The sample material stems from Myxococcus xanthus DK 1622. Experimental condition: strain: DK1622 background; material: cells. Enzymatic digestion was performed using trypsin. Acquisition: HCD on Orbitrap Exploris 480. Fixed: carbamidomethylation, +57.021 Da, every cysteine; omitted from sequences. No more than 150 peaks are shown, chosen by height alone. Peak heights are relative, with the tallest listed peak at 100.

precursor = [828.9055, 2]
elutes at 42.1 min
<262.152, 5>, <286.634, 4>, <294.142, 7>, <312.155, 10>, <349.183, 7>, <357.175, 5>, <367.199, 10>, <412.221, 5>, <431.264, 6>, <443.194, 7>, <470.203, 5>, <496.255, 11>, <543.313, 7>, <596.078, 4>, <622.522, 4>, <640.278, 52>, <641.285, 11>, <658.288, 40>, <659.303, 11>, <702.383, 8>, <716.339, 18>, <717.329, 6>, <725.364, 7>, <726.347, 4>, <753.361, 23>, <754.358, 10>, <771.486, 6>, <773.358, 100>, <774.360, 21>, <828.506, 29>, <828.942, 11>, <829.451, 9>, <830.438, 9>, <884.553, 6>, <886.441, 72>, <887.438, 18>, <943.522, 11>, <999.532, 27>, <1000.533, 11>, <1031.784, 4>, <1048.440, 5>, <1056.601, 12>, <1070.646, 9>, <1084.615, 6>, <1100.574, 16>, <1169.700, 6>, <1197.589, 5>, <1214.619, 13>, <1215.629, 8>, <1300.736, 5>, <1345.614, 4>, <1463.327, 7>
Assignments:
262.152  y(2) +SR
349.183  y(3) +S
496.255  y(4) +F
716.339  y(6) +GY
773.358  y(7) +G
886.441  y(8) +L
999.532  y(9) +L
1100.574  y(10) +T
1214.619  y(11) +N
312.155  b(3) +(-17.03)-QTV
443.194  b(4) +M
658.288  b(6) +NT
1197.589  y(11)-NH3
294.142  b(3)-H2O
640.278  b(6)-H2O
753.361  b(7)-H2O
641.285  b(6)-H2O M+1
754.358  b(7)-H2O M+1
774.360  y(7) M+1
887.438  y(8) M+1
1000.533  y(9) M+1
1215.629  y(11) M+1
Candidate peptides:
#1 (-17.03)-QTVMNTLLGGYFSSR | 0.99
Molecular formula: C73H113N19O23S; Precursor error: -0.8 ppm; Matched intensity: 68%; Backbone bonds with an ion: 10 of 14; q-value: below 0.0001; Taxon: Myxococcus xanthus; Neutral mass: 1655.796 Da
Likely co-fragmented peptide: EVQMLLLQVLEEGR [z=2] - b(3) 357.175, y(6) 702.383, y(7) 830.438, y(8) 943.522, y(9) 1056.601, y(11) 1300.736